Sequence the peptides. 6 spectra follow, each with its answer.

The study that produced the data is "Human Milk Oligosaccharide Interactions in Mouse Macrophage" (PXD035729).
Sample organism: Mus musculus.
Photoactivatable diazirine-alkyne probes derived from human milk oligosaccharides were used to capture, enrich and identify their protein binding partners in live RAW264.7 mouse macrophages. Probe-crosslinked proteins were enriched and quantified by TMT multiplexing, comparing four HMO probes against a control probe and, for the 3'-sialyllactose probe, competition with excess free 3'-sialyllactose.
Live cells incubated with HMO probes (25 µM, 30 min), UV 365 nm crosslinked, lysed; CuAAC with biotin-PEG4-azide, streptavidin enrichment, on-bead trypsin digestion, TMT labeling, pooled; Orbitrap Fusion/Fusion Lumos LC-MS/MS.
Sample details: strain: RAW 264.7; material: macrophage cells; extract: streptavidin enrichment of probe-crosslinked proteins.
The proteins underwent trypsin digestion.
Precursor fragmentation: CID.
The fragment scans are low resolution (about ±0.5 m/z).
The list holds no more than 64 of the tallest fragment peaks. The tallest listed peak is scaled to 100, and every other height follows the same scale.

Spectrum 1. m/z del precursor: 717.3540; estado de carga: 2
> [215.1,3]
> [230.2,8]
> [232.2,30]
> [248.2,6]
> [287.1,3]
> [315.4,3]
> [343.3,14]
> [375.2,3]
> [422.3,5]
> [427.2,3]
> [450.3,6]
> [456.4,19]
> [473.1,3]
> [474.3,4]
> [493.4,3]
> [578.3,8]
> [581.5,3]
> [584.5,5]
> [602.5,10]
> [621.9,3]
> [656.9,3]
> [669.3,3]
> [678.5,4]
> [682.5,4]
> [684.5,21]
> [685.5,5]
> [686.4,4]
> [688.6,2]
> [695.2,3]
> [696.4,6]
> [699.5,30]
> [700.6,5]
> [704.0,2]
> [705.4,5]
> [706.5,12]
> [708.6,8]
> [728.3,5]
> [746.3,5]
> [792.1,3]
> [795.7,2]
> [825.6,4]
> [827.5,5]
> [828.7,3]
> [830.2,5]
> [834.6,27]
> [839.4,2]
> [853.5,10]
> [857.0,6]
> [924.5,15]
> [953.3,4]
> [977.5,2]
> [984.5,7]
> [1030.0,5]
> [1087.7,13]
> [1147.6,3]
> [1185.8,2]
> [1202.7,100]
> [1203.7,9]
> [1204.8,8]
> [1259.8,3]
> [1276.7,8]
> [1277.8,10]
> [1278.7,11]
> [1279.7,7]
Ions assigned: 232.2 -> y2+ +GR, 728.3 -> y6+, 984.5 -> y8+ +QQ, 1147.6 -> y9+ +Y, 287.1 -> b1+ +(+229.16)-G, 450.3 -> b2+ +Y, 578.3 -> b3+ +Q, 706.5 -> b4+ +Q, 853.5 -> b5+ +F, 924.5 -> b6+ +A, 1087.7 -> b7+ +Y, 1202.7 -> b8+ +D, 1259.8 -> b9+ +G, 215.1 -> y2-NH3+, 839.4 -> y7-NH3+, 422.3 -> a2+, 678.5 -> a4+, 708.6 -> p-H2O++, 1203.7 -> b8+ 13C
Rank 1: (+229.16)-GYQQFAYDGR
Reliability: near certain, 99%
Other contenders: none found
Elemental formula: C62[13C]4H93N16[15N]O19
Monoisotopic mass: 1432.6938 Da
Matched intensity: 45%
Measured neutral mass: 1432.693 Da
Residues the ladder does not order: none

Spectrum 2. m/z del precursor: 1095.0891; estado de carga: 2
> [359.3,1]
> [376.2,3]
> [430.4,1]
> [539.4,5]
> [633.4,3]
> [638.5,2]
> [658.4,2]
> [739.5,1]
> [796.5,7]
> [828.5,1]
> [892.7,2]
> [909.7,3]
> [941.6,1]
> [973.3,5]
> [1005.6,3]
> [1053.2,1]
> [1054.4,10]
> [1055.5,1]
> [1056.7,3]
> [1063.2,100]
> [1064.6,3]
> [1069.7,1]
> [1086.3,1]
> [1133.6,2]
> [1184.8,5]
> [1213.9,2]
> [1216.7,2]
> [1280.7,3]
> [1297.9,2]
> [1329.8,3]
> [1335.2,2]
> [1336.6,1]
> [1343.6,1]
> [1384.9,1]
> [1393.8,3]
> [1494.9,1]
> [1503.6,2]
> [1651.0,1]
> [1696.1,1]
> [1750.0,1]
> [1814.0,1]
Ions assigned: 376.2 -> y1+ +K(+229.16), 539.4 -> y2+ +Y, 638.5 -> y3+ +V, 796.5 -> y5+ +GT, 909.7 -> y6+ +L, 1056.7 -> y7+ +F, 1184.8 -> y8+ +Q, 658.4 -> b5+, 1005.6 -> b8+ +M(+15.99)SI, 1133.6 -> b9+ +Q, 1280.7 -> b10+ +F, 1393.8 -> b11+ +L, 1651.0 -> b14+ +GTV
Rank 1: (+229.16)-EAGGNM(+15.99)SIQFLGTVYK(+229.16)
Reliability: near certain, 99%
Other contenders: none found
Elemental formula: C92[13C]8H159N21[15N]2O29S
Monoisotopic mass: 2188.1604 Da
Matched intensity: 21%
Measured neutral mass: 2188.164 Da
Residues the ladder does not order: E1-N5, M6-I8, G12-T13

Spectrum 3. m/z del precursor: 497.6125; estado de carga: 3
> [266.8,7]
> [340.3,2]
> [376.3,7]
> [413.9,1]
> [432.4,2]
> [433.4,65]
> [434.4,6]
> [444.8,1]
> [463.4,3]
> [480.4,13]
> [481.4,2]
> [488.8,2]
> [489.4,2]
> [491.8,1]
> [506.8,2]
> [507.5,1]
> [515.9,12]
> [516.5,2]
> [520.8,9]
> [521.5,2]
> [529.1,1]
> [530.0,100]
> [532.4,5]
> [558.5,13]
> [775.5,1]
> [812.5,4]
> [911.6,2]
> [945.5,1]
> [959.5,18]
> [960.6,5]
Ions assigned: 376.3 -> y1+ +K(+229.16), 532.4 -> y2+ +R, 266.8 -> y2++, 516.5 -> y7++, 959.5 -> b7+, 480.4 -> b7++, 558.5 -> b8++ +R, 812.5 -> b6-H2O+
Rank 1: (+229.16)-DDALGEERK(+229.16)
Reliability: very likely, 90%
Other contenders: none found
Elemental formula: C57[13C]8H109N15[15N]2O22
Monoisotopic mass: 1489.8142 Da
Matched intensity: 24%
Measured neutral mass: 1489.816 Da
Residues the ladder does not order: D1-D2, A3-E7

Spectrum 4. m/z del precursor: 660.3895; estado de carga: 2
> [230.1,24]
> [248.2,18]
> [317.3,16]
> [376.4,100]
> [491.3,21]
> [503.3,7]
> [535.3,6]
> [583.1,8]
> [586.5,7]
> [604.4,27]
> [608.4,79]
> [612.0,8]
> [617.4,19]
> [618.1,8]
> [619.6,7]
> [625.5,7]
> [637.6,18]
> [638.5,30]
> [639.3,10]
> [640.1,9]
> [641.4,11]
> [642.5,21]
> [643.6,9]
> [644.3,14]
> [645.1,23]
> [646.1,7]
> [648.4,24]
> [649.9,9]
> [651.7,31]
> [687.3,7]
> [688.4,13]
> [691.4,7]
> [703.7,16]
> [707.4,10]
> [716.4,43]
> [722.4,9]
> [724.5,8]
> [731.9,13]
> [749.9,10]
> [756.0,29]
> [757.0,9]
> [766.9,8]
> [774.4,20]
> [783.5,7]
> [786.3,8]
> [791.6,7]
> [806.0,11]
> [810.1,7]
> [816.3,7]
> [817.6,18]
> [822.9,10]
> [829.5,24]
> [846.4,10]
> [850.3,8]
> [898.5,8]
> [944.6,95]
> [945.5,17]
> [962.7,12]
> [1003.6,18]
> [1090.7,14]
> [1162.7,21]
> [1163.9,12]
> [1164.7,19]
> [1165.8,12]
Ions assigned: 376.4 -> y1+ +K(+229.16), 491.3 -> y2+ +D, 604.4 -> y3+ +I, 817.6 -> y5+ +NV, 1003.6 -> y6+ +W, 317.3 -> b1+ +(+229.16)-S, 503.3 -> b2+ +W, 617.4 -> b3+ +N, 716.4 -> b4+ +V, 829.5 -> b5+ +I, 944.6 -> b6+ +D, 586.5 -> y3-H2O+, 651.7 -> p-H2O++, 945.5 -> b6+ 13C
Rank 1: (+229.16)-SWNVIDK(+229.16)
Reliability: near certain, 99%
Other contenders: none found
Elemental formula: C55[13C]8H100N12[15N]2O16
Monoisotopic mass: 1318.7651 Da
Matched intensity: 39%
Measured neutral mass: 1318.764 Da
Residues the ladder does not order: none

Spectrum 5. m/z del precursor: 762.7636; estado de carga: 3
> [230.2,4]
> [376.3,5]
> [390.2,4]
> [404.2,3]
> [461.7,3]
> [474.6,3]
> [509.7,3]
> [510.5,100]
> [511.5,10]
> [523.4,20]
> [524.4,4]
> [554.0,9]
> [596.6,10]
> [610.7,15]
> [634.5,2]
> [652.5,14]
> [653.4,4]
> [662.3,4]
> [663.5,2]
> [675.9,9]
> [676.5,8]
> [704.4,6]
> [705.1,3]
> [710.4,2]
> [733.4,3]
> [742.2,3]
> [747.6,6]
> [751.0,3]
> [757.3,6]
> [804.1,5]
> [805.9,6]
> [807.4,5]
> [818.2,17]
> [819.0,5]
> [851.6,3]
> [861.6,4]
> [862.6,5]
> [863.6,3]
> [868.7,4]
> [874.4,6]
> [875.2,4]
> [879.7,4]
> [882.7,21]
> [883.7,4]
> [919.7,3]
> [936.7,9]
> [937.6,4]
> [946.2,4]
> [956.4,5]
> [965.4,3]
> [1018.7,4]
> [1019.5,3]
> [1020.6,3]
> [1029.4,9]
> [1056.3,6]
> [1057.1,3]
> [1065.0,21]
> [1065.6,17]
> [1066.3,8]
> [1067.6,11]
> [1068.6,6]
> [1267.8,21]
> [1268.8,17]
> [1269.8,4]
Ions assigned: 376.3 -> y1+ +K(+229.16), 523.4 -> y2+ +F, 652.5 -> y3+ +E, 879.7 -> y5+ +NL, 936.7 -> y6+ +G, 1067.6 -> y7+ +M, 1267.8 -> y9+ +SI, 510.5 -> b5++, 554.0 -> b6++ +S, 610.7 -> b7++ +I, 675.9 -> b8++ +M, 704.4 -> b9++ +G, 818.2 -> b11++ +NL, 882.7 -> b12++ +E, 747.6 -> y4-H2O+, 861.6 -> y5-H2O+, 862.6 -> y5-NH3+, 524.4 -> y2+ 13C, 653.4 -> y3+ 13C, 863.6 -> y5-NH3+ 13C, 937.6 -> y6+ 13C, 1068.6 -> y7+ 13C, 1268.8 -> y9+ 13C
Rank 1: (+229.16)-GYK(+229.16)PDSIMGNLEFK(+229.16)
Reliability: near certain, 99%
Other contenders: none found
Elemental formula: C96[13C]12H171N20[15N]3O28S
Monoisotopic mass: 2285.2698 Da
Matched intensity: 60%
Measured neutral mass: 2285.269 Da
Residues the ladder does not order: G1-D5, N10-L11

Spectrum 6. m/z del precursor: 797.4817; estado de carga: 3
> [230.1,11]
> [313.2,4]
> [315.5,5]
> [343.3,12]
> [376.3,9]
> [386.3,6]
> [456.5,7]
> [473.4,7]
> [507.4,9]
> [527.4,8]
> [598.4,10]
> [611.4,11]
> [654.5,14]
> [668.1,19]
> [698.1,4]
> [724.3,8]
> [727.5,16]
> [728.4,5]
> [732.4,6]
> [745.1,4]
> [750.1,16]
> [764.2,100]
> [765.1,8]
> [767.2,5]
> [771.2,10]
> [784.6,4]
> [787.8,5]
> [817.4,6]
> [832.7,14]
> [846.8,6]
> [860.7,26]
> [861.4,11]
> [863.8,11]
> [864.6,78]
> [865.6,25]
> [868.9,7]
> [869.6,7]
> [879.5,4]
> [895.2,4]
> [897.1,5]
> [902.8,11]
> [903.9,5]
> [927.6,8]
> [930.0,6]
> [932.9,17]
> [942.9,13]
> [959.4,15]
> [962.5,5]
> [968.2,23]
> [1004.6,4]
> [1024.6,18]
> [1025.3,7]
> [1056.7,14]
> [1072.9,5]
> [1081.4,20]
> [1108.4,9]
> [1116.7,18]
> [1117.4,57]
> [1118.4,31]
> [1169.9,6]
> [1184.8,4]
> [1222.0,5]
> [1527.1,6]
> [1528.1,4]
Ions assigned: 376.3 -> y1+ +K(+229.16), 507.4 -> y2+ +M, 654.5 -> y3+ +F, 864.6 -> y5+ +PL, 1222.0 -> y6+ +K(+229.16), 611.4 -> y6++, 668.1 -> y7++ +L, 732.4 -> y8++ +E, 832.7 -> y10++ +AE, 897.1 -> y11++ +E, 932.9 -> y12++ +A, 968.2 -> y13++ +A, 1024.6 -> y14++ +L, 343.3 -> b1+ +(+229.16)-L, 456.5 -> b2+ +L, 527.4 -> b3+ +A, 598.4 -> b4+ +A, 727.5 -> b5+ +E, 927.6 -> b7+ +AE, 1056.7 -> b8+ +E, 1169.9 -> b9+ +L, 1527.1 -> b10+ +K(+229.16), 764.2 -> b10++, 942.9 -> b13++ +PLF, 315.5 -> a1+, 728.4 -> b5+ 13C, 865.6 -> y5+ 13C, 1528.1 -> b10+ 13C
Rank 1: (+229.16)-LLAAEAEELK(+229.16)PLFMK(+229.16)
Reliability: near certain, 99%
Other contenders: none found
Elemental formula: C103[13C]12H191N20[15N]3O28S
Monoisotopic mass: 2389.4263 Da
Matched intensity: 56%
Measured neutral mass: 2389.423 Da
Residues the ladder does not order: A6-E7, P11-L12